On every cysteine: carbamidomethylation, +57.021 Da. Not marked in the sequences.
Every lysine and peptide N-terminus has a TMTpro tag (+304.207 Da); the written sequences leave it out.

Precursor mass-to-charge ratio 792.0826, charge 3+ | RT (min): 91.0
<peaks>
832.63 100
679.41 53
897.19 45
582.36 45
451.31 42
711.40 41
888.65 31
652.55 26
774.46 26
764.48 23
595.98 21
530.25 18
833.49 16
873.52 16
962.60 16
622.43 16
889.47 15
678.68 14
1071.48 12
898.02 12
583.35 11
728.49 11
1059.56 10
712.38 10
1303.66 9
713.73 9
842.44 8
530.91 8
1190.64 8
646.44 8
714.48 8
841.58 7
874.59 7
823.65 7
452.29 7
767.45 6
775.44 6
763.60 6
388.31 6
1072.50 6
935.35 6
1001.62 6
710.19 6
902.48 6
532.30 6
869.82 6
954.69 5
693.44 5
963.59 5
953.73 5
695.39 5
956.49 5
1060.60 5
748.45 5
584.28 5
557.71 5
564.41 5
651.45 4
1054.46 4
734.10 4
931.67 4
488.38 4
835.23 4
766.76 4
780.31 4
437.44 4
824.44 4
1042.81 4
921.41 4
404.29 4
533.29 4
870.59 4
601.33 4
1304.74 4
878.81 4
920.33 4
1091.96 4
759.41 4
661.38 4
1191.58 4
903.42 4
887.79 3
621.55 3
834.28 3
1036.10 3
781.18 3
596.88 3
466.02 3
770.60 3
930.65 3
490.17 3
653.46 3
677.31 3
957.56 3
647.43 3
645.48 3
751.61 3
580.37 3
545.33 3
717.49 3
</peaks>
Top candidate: EVLQVGEMIDNMEMK [very strong, 99%]
Theoretical neutral mass: 2373.2239 Da
Share of listed intensity explained: 53%
Source protein: Regulator of G-protein signaling 9-binding protein (RGS9BP, Q6ZS82)
Taxon: Homo sapiens
Neutral mass: 2373.226 Da
Stretches of unproven order: E1-V2, G6-E7
Ion assignments:
451.31 → y1
452.29 → y1 M+1
530.25 → b7^2
582.36 → y2
583.35 → y2 M+1
595.98 → b8^2
646.44 → b3
647.43 → b3 M+1
652.55 → b9^2
711.40 → y3
712.38 → y3 M+1
774.46 → b4
775.44 → b4 M+1
832.63 → b12^2
842.44 → y4
873.52 → b5
874.59 → b5 M+1
897.19 → b13^2
921.41 → y13^2
956.49 → y5
957.56 → y5 M+1
962.60 → b14^2
1054.46 → y6-NH3
1059.56 → b7
1060.60 → b7 M+1
1071.48 → y6
1072.50 → y6 M+1
1190.64 → b8
1191.58 → b8 M+1
1303.66 → b9
1304.74 → b9 M+1

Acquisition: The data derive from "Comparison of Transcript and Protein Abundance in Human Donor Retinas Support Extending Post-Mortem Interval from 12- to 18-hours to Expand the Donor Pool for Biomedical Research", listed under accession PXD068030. Organism(s): Homo sapiens. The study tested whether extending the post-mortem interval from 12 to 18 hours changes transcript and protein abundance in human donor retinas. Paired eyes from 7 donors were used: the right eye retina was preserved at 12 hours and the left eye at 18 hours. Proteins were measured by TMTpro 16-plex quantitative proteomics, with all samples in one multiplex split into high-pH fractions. Sample details: material: retina (macular punch inferior to fovea); mixed in multiplex: post-mortem interval 12 h and 18 h, 7 donors; fraction: high pH fraction 26% acetonitrile. The digesting enzyme was trypsin. The measurements used Orbitrap Eclipse as the mass spectrometer and CID for fragmentation. Fragments were measured at unit resolution, so match them within 0.5 m/z.